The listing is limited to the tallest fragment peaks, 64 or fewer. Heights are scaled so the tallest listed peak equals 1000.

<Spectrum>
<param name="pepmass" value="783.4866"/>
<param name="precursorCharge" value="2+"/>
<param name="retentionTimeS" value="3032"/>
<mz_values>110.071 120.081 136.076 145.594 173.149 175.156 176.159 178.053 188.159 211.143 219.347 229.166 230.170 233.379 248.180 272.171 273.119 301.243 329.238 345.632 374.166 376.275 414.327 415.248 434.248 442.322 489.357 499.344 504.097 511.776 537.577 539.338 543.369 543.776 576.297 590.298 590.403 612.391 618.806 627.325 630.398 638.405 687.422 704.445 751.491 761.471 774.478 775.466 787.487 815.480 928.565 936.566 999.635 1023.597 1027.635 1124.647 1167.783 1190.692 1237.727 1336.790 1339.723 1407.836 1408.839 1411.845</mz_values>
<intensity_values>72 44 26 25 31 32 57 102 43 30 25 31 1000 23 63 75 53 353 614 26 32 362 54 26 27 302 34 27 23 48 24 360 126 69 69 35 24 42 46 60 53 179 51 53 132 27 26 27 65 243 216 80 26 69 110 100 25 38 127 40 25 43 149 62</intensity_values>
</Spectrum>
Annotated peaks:
y1	376.275
y2	539.338
y3	638.405
y4	751.491
y6	936.566
y7	1023.597
y8	1124.647
y9	1237.727
b1	329.238
b2	442.322
b3	543.369
b4	630.398
b5	687.422
b6	815.480
b7	928.565
b8	1027.635
b9	1190.692
b4-H2O	612.391
a1	301.243
a2	414.327
a6	787.487
a8	999.635
prec-H2O 2+	774.478
internal SGQ	273.119
internal TSGQ	374.166
imm. Y	136.076
tag ion	230.170
Assignment: (tmt)-VITSGQLVYK(tmt)
Chance of being right: 99%
Alternative assignments: none
PTMs: a TMT 6/10/11-plex tag on the N-terminus and a TMT 6/10/11-plex tag on K10
Precursor mass error: -0.5 ppm
Explained intensity: 75%
Bond coverage: 9 of 9
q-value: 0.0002
Measured neutral mass: 1564.959 Da
Order not shown by the fragments: none

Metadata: Cleavage enzyme: trypsin.